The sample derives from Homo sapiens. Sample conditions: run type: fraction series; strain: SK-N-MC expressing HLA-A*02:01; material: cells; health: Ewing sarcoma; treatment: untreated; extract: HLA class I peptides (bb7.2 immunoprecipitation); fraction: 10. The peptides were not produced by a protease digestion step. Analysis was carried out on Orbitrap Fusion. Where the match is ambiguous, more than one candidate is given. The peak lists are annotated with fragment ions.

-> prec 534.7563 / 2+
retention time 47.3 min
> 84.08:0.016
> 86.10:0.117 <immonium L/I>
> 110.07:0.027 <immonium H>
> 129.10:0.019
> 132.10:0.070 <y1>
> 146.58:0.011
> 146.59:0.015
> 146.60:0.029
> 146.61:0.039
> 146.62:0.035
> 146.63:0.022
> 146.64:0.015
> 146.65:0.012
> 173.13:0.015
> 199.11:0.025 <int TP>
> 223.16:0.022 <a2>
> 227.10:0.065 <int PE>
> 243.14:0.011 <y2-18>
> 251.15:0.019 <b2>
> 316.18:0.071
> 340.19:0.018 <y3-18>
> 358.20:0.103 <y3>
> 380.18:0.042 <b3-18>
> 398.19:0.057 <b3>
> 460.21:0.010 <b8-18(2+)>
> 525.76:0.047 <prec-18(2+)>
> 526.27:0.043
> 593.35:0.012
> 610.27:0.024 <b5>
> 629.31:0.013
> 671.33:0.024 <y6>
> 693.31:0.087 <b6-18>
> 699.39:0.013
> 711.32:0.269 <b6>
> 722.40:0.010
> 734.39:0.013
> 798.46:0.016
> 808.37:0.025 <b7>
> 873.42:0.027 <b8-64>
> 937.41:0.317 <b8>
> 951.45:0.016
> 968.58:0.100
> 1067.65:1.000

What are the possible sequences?
1) HIM[+15.9949]PDTPEI - 0.99

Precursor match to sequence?
The mass error is +2.2 ppm, as the calculated m/z is 534.7551.

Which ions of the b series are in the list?
b2, b3, b5, b6, b7 and b8.

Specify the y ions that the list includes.
y1, y3 and y6.

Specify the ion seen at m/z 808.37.
The peak at m/z 808.37 belongs to b7, i.e. the first 7 residues (HIMPDTP), charge 1+.